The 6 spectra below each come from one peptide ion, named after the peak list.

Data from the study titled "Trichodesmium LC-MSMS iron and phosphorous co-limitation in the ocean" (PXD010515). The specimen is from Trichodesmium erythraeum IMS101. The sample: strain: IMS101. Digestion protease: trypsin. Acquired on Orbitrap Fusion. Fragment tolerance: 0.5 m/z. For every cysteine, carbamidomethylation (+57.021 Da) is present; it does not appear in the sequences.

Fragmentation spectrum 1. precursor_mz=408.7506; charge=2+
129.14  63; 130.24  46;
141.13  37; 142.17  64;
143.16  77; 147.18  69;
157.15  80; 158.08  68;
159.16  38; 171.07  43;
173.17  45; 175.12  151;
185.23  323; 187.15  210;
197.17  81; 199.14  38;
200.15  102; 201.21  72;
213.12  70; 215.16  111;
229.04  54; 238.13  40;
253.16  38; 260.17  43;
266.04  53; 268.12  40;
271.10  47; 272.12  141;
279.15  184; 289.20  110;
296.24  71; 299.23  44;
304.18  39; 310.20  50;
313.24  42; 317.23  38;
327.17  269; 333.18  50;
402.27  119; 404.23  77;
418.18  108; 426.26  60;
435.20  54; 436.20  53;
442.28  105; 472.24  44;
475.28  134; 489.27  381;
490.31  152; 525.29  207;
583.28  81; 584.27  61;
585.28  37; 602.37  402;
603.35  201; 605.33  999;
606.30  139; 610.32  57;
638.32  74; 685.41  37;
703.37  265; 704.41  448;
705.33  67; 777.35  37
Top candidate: ITISLGGR 99%
Bond coverage: 6 of 7; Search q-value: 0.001; Source protein: ATP-dependent zinc metalloprotease FtsH (ftsH, Q10ZF7); Organism: Trichodesmium erythraeum; Order not fixed by the main ion series: none
Assignments: y1 = 175.12 | y3 = 289.20 | y4 = 402.27 | y5 = 489.27 | y6 = 602.37 | y7 = 703.37 | b2 = 215.16 | y1-H2O = 157.15 | y3-NH3 = 272.12 | y5-NH3 = 472.24 | y7-H2O = 685.41 | b2-H2O = 197.17 | b3-H2O = 310.20 | a2 = 187.15 | y5 13C = 490.31 | y6 13C = 603.35

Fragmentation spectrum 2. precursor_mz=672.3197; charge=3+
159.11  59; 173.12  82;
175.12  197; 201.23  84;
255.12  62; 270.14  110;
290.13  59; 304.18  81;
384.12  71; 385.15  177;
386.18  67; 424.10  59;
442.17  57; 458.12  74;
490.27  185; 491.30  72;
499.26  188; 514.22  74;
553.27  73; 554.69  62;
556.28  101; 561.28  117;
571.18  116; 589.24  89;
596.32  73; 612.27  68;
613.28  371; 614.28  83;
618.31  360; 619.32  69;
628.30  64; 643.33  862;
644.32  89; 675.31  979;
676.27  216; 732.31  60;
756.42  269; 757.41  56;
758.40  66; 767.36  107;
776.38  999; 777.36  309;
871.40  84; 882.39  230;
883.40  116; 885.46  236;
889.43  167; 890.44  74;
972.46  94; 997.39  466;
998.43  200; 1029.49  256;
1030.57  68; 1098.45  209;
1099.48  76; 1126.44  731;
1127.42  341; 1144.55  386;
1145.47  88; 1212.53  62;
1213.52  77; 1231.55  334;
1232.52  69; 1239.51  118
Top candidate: DRLNGGPGDDELTGGASIDR 99%
Bond coverage: 15 of 19; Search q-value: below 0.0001; Source protein: Hemolysin-type calcium-binding region (Tery_2055, Q113M8); Organism: Trichodesmium erythraeum; Order not fixed by the main ion series: D1-L3, P7-G8, S17-I18
Assignments: y1 = 175.12 | y2 = 290.13 | y4 = 490.27 | y5 = 561.28 | y6 = 618.31 | y7 = 675.31 | y8 = 776.38 | y9 = 889.43 | b3 = 385.15 | b4 = 499.26 | b5 = 556.28 | b6 = 613.28 | b8 = 767.36 | b8 2+ = 384.12 | b9 = 882.39 | b10 = 997.39 | b11 = 1126.44 | b12 = 1239.51 | y8-H2O = 758.40 | y9-H2O = 871.40 | y12-NH3 = 1231.55 | b2-NH3 = 255.12 | b6-NH3 = 596.32 | b11-H2O 2+ = 554.69 | y4 13C = 491.30 | b6 13C = 614.28 | y6 13C = 619.32 | y7 13C = 676.27 | y8 13C = 777.36 | b9 13C = 883.40 | y9 13C = 890.44 | b10 13C = 998.43 | b11 13C = 1127.42 | y12-NH3 13C = 1232.52

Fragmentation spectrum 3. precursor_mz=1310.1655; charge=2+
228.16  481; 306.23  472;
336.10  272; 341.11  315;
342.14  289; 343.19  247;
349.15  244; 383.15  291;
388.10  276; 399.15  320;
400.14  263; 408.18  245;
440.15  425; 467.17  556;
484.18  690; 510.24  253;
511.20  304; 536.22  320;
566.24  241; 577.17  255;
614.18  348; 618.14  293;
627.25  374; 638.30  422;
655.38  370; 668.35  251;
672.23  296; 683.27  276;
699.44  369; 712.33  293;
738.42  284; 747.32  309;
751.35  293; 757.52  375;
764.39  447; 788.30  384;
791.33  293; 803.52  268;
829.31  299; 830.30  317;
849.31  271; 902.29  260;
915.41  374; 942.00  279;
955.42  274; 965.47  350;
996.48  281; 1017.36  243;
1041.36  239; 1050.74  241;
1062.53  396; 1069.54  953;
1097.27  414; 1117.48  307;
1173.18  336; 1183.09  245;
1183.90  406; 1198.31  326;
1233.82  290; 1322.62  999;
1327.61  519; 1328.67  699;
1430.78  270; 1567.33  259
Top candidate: LGNNICVQGNIDPGVLFGSQEFIK 90%
Bond coverage: 5 of 23; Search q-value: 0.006; Source protein: Uroporphyrinogen decarboxylase (hemE, Q114U6); Organism: Trichodesmium erythraeum; Order not fixed by the main ion series: L1-N4, I5-C6, V7-L16, F17-G18, S19-Q20, E21-K24
Assignments: y4 = 536.22 | y6 = 751.35 | y8 = 955.42 | b4 = 399.15 | b6 = 672.23 | y7-NH3 = 791.33 | b6-NH3 = 655.38

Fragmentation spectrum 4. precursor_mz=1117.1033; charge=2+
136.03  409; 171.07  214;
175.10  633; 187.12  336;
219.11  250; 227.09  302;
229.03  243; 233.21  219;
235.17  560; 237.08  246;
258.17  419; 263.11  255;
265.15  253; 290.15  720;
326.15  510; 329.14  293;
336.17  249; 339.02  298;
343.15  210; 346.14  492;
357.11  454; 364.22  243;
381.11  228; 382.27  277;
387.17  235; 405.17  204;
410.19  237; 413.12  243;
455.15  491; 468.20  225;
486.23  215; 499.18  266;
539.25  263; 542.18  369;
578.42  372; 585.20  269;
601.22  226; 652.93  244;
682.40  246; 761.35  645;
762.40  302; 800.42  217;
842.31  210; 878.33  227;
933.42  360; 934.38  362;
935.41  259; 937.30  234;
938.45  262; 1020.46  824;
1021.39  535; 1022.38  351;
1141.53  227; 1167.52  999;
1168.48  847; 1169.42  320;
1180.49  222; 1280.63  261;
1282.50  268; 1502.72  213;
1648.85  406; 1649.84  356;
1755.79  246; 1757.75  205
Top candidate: SVAVEVPNVSWQHIGGLDVVK 90%
Bond coverage: 8 of 20; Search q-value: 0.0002; Source protein: Vesicle-fusing ATPase (Tery_2337, Q112L7); Organism: Trichodesmium erythraeum; Order not fixed by the main ion series: S1-V2, N8-Q12, I14-K21
Assignments: y8 = 800.42 | y9 = 937.30 | y15 = 1648.85 | b2 = 187.12 | b3 = 258.17 | b4 = 357.11 | b5 = 486.23 | b6 = 585.20 | b7 = 682.40 | y2-NH3 = 229.03 | b4-H2O = 339.02 | b5-H2O = 468.20 | b9-NH3 = 878.33 | b17-H2O = 1755.79 | a4 = 329.14 | y15 13C = 1649.84

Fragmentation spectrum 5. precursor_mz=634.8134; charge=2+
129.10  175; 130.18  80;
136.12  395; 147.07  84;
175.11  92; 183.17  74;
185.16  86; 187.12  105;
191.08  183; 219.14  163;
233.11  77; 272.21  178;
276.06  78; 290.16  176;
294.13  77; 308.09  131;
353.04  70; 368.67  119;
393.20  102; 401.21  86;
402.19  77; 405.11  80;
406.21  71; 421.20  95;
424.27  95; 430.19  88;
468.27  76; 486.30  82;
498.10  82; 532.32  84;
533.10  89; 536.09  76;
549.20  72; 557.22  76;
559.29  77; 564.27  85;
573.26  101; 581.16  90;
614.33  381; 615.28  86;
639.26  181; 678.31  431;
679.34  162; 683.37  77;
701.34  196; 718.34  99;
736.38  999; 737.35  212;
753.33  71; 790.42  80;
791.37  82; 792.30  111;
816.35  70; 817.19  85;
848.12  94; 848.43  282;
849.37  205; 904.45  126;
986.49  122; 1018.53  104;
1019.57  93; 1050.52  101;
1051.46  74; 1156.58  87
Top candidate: FAGDSLPSSLM[Oxidation]K 90%
Bond coverage: 6 of 11; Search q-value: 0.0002; Source protein: Type II secretion system protein E (Tery_1748, Q114R6); Organism: Trichodesmium erythraeum; Order not fixed by the main ion series: F1-A2, G3-S5, S8-L10
Assignments: y1 = 147.07 | y2 = 294.13 | y5 = 581.16 | y6 = 678.31 | y7 = 791.37 | y10 = 1050.52 | b2 = 219.14 | y1-H2O = 129.10 | y5-NH3 = 564.27 | b6-H2O = 573.26 | a2 = 191.08 | y6 13C = 679.34 | y10 13C = 1051.46

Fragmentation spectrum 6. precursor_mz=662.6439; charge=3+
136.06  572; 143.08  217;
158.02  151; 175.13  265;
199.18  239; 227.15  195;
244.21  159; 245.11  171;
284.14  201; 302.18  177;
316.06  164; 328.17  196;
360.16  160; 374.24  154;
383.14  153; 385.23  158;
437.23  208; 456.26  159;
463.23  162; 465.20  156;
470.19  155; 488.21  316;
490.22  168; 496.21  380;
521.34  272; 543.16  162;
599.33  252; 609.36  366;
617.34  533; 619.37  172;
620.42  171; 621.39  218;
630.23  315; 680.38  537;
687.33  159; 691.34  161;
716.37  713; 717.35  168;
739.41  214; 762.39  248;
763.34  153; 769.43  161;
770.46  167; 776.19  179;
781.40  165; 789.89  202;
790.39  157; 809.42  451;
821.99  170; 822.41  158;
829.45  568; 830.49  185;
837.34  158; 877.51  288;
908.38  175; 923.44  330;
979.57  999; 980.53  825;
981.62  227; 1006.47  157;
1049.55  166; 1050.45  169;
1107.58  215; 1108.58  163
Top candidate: TNETYM[Oxidation]NHPNFGLLYR 90%
Bond coverage: 4 of 15; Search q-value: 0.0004; Source protein: DUF3539 family protein (Tery_4902, Q10V98); Organism: Trichodesmium erythraeum; Order not fixed by the main ion series: T1-Y5, M6-H8, P9-F11, G12-Y15
Assignments: y1 = 175.13 | y5 = 621.39 | y8 = 979.57 | y8 2+ = 490.22 | b5 = 609.36 | y1-NH3 = 158.02 | b2-NH3 = 199.18 | b3-NH3 = 328.17 | imm(Y) = 136.06